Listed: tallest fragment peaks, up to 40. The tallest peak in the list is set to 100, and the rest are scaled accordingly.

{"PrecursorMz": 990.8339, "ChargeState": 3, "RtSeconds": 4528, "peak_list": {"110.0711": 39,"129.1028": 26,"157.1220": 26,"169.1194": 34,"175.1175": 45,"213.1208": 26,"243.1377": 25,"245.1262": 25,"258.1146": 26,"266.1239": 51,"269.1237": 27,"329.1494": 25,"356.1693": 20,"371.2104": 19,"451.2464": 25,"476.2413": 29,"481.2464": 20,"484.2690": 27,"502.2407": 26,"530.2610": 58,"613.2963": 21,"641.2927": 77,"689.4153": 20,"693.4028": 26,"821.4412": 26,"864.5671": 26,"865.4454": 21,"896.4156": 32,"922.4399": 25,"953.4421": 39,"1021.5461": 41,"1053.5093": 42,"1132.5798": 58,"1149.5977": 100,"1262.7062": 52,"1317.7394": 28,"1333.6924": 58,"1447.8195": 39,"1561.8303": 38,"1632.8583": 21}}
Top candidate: IMMHQPSAGVGGTAADIAIQAEQFAATKR
ID confidence: 90%
Modifications: none; Calculated mass: 2969.4851 Da; Matched intensity: 46%; Backbone bonds with an ion: 10 of 28; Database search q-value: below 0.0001; Protein: ATP-dependent Clp protease proteolytic subunit 2 (clpP2, Q8NN01); Position in protein: 122-150; Observed mass: 2969.480 Da
Explained peaks: 175.1175 = y1, 693.4028 = y6, 1021.5461 = y9, 1149.5977 = y10, 1262.7062 = y11, 1561.8303 = y14, 1632.8583 = y15, 641.2927 = b5, 896.4156 = b8, 953.4421 = b9, 1132.5798 = y10-NH3, 613.2963 = a5, 266.1239 = int(HQ), 110.0711 = imm. H

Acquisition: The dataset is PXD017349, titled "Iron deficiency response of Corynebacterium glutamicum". Species of origin: Corynebacterium glutamicum ATCC 13032. Sample details: strain: ATCC 13032; genotype: wild type; material: cells; medium: glucose minimal medium; time: late exponential phase; treatment: regular iron; dose: 36 µM iron. Enzyme: trypsin. Instrument used: TripleTOF 6600.